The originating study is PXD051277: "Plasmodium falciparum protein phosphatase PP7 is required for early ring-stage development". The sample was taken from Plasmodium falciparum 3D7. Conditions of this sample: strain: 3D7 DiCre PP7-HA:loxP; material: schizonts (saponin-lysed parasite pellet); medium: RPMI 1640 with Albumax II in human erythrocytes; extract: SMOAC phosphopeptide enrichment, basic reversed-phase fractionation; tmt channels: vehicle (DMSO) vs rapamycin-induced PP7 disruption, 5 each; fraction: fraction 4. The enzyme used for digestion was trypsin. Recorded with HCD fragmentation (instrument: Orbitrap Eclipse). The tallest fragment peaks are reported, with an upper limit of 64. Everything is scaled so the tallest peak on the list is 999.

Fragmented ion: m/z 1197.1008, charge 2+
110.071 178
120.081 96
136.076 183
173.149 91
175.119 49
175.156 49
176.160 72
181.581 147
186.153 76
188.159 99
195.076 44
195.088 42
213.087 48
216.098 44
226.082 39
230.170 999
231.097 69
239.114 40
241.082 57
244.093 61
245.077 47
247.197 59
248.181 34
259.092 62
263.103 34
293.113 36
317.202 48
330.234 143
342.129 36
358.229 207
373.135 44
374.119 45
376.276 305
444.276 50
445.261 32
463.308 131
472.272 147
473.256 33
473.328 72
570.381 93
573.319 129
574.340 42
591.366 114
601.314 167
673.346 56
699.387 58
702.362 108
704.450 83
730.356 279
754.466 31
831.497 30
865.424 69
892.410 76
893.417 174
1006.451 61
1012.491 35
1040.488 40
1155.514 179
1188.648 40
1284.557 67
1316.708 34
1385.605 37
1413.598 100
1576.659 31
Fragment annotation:
376.276	y1 +K[TMT6plex]
463.308	y2 +S
591.366	y3 +Q
704.450	y4 +I
358.229	b1 +[TMT6plex]-Q
472.272	b2 +N
601.314	b3 +E
730.356	b4 +E
893.417	b5 +Y
1040.488	b6 +F
1155.514	b7 +D
1284.557	b8 +E
1413.598	b9 +E
1576.659	b10 +Y
574.340	y3-NH3
330.234	a1
444.276	a2
573.319	a3
702.362	a4
865.424	a5
1012.491	a6
1385.605	a9
216.098	internal-QS
226.082	internal-NE-H2O
231.097	internal-EE-CO
241.082	internal-EE-H2O
244.093	internal-NE
245.077	internal-DE
259.092	internal-EE
263.103	internal-FD
293.113	internal-EY
373.135	internal-NEE
374.119	internal-DEE
120.081	immonium F
136.076	immonium Y
230.170	cleaved tag
Candidate: [TMT6plex]-QNEEYFDEEYIIQSK[TMT6plex] - 0.99
Theoretical neutral mass: 2392.1840 Da
Error: +1.3 ppm
Bonds covered: 14 of 14
Protein: Mature parasite-infected erythrocyte surface antigen (PF3D7_0500800, Q8I492)
Location: 1303-1317
Precursor neutral mass: 2392.187 Da
Residues the ladder does not order: none